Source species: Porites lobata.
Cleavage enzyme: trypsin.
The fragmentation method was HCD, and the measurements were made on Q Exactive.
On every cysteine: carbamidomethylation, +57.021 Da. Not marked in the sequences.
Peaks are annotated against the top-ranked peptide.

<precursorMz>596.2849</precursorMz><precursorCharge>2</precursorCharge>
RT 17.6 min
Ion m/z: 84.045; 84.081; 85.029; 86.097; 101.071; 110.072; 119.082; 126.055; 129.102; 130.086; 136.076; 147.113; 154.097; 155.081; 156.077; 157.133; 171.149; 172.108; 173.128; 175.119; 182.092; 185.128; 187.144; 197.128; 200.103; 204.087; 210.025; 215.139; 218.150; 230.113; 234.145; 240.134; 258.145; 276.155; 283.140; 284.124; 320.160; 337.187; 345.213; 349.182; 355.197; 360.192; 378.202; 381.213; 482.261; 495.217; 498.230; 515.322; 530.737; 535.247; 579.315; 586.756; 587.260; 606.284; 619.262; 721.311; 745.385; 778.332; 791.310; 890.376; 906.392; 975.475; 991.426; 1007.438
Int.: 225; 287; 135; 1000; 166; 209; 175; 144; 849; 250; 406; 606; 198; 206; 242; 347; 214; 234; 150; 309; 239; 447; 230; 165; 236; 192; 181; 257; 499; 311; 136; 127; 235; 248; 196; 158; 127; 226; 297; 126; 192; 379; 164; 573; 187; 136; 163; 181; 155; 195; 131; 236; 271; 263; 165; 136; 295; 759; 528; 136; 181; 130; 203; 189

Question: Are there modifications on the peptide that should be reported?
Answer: Modifications to report: none.

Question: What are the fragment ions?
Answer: y1 = 175.119, y3 = 349.182, y5 = 535.247, y6 = 606.284, y7 = 721.311, y8 = 778.332, y9 = 906.392, y10 = 1007.438, b2 = 185.128, y10-H2O²⁺ = 495.217, y11-H2O²⁺ = 530.737, a2 = 157.133, immonium E-H2O = 84.045, immonium L/I = 86.097, immonium Q = 101.071

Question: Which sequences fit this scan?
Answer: IATQGDAGESSR
Posterior probability: 0.99

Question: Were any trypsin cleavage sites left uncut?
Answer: Zero.